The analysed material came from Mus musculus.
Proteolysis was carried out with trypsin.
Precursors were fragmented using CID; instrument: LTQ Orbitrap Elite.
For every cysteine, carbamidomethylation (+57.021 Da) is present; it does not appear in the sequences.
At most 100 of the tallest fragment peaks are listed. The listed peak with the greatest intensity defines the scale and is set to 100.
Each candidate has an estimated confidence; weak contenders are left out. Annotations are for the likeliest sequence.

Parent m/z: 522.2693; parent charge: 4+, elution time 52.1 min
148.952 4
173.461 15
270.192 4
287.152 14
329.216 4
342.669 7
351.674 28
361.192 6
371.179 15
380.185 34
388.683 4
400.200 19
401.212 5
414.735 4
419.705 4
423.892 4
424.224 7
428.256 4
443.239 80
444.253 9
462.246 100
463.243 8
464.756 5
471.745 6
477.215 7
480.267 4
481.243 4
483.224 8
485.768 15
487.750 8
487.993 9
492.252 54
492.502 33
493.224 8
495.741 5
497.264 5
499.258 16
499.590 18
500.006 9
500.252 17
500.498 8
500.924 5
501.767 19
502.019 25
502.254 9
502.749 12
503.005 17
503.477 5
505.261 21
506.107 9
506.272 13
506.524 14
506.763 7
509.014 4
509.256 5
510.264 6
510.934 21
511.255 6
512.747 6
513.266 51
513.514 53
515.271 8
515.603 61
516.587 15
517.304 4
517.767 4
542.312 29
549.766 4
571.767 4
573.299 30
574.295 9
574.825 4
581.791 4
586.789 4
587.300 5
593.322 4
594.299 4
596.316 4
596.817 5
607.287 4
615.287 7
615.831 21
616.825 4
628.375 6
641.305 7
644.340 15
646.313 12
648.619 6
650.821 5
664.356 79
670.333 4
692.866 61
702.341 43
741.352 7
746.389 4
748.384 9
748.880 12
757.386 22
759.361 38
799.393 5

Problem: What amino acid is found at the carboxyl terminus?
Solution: It is lysine (K).

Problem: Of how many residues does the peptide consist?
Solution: Residue count: 18.

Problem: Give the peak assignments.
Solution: b2 at 270.19, b5^2 at 287.15, b6-H2O^2 at 342.67, b6^2 at 351.67, b7-H2O^2 at 371.18, b7^2 at 380.19, b8-H2O^2 at 419.71, y7^2 at 428.26, y11^3 at 443.24, b4 at 444.25, y12^3 at 462.25, y8^2 at 485.77, b9-H2O^2 at 493.22, y13^3 at 505.26, precursor-CH4SO^4 at 506.27, precursor-CH4SO^4 isotope at 506.52, precursor-H2O^4 at 517.77, y9^2 at 542.31, b10-H2O^2 at 549.77, b5 at 573.30, y10^2 at 615.83, y5 at 628.38, y11^2 at 664.36, y12^2 at 692.87, b6 at 702.34, b7-H2O at 741.35, y13-H2O^2 at 748.38, y13-NH3^2 at 748.88, y13^2 at 757.39, b7 at 759.36

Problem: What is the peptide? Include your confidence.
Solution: LRSSEEGPM[+15.9949]LDQVPQQKK
Confidence in the match: almost certain
Alternatives: none in contention